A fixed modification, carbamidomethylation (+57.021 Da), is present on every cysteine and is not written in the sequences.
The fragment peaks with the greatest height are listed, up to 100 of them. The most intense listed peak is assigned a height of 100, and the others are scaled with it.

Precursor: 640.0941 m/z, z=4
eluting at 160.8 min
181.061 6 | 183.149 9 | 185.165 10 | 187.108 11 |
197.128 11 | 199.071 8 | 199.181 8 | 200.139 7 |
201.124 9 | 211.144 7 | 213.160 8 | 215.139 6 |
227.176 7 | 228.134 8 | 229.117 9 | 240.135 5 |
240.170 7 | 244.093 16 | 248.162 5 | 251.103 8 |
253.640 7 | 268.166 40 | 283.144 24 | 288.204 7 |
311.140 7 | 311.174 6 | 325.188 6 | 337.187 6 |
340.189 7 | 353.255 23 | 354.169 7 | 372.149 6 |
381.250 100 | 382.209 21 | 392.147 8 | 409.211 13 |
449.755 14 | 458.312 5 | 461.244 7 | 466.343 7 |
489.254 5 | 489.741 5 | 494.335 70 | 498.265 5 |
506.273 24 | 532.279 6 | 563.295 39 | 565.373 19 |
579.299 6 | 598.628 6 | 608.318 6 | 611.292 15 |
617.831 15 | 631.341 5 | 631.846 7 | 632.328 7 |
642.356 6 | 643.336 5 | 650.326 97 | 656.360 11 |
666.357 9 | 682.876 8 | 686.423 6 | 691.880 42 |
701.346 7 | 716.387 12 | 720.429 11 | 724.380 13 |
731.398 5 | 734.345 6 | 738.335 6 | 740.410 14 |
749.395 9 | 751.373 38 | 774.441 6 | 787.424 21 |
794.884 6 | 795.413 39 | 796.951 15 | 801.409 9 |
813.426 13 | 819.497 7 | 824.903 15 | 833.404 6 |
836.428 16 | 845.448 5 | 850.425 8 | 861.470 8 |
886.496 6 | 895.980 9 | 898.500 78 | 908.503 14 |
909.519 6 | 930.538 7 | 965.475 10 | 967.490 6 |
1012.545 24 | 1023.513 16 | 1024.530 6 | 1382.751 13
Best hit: EKQLDKVELVEAPIESVSGPSFR
Conf.: 0.90
Lower-ranked matches: none
Formula: C113H185N29O38
Monoisotopic mass: 2556.3435 Da
Share of listed intensity explained: 25%
Cleavages seen: 9 of 22
Precursor neutral mass: 2556.347 Da
Order not shown by the fragments: E1-E11, P20-R23
Labelled peaks: y4 at 506.273, y4²⁺ at 253.640, y5 +G at 563.295, y6 +S at 650.326, y7 +V at 749.395, y8 +S at 836.428, y9 +E at 965.475, b11²⁺ at 656.360, b12 +A at 1382.751, b12²⁺ at 691.880, b13²⁺ +P at 740.410, b14²⁺ +I at 796.951, b15²⁺ +E at 861.470, y11-H2O²⁺ at 579.299, y16-NH3²⁺ at 850.425, b2-H2O at 240.135, b12-H2O²⁺ at 682.876, b13-H2O²⁺ at 731.398, b16-H2O²⁺ at 895.980, internal-PIE at 340.189

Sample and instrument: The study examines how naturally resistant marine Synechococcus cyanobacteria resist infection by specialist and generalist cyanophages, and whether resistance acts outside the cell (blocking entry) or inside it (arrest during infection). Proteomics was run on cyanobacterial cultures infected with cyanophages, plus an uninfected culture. Proteolysis: trypsin. MS2 spectra: HCD, acquired on Q Exactive.